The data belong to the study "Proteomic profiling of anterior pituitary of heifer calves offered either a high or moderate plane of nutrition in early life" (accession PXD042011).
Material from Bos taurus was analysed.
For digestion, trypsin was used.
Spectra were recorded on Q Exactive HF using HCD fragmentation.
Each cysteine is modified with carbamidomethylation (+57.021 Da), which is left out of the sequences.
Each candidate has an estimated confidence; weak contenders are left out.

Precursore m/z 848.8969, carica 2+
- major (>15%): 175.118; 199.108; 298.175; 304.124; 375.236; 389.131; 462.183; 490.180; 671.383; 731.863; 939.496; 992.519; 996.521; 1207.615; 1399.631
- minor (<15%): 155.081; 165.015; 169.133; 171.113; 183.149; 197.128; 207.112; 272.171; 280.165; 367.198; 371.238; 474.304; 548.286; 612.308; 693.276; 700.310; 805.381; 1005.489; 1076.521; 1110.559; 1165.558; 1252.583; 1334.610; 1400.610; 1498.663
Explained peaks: y1 175.118; y4 548.286; y6 805.381; y8 1005.489; y9 1076.521; y11 1334.610; a2 207.112
Matches:
- YAQEEATVEQPEFR | 0.90
Explained intensity: 10%
Source protein: Small G protein signaling modulator 3 (SGSM3, Q2KI13)
Location: 29-42
Protein's organism: Bos taurus
Precursor neutral mass: 1695.779 Da
Residues whose order the peaks leave open: Y1-Q3, T7-V8, E9-Q10, P11-F13